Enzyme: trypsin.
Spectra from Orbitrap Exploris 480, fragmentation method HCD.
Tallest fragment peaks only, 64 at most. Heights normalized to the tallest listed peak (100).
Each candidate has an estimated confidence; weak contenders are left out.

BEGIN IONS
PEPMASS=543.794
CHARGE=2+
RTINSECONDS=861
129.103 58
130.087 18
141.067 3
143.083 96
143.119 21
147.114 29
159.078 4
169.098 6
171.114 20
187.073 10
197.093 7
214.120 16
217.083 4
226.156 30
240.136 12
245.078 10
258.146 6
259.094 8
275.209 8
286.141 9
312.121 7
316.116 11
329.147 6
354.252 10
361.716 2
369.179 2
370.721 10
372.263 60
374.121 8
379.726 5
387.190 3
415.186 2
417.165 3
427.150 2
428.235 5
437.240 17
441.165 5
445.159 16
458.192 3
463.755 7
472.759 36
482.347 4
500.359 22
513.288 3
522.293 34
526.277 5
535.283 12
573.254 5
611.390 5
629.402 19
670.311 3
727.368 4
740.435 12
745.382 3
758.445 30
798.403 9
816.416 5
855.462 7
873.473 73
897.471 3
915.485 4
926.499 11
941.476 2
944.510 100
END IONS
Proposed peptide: [Carbamyl]-VADEEKPKK [65%]
Measured neutral mass: 1085.573 Da
Fragment matches: 129.103 y1-H2O, 130.087 y1-NH3, 143.083 b1, 147.114 y1, 159.078 internal-AD-CO, 187.073 internal-AD, 214.120 b2, 217.083 internal-DE-CO, 226.156 internal-KP, 240.136 internal-EK-H2O, 245.078 internal-DE, 258.146 internal-EK, 259.094 internal-EE, 275.209 y2, 316.116 internal-ADE, 329.147 b3, 354.252 y3-H2O, 369.179 internal-EEK-H2O, 370.721 y6-H2O²⁺, 372.263 y3, 374.121 internal-DEE, 379.726 y6²⁺, 387.190 internal-EEK, 428.235 y7-H2O²⁺, 437.240 y7²⁺, 445.159 internal-ADEE, 458.192 b4, 463.755 y8-H2O²⁺, 472.759 y8²⁺, 482.347 y4-H2O, 500.359 y4, 535.283 precursor-NH3²⁺, 611.390 y5-H2O, 629.402 y5, 740.435 y6-H2O, 758.445 y6, 855.462 y7-H2O, 873.473 y7, 926.499 y8-H2O, 944.510 y8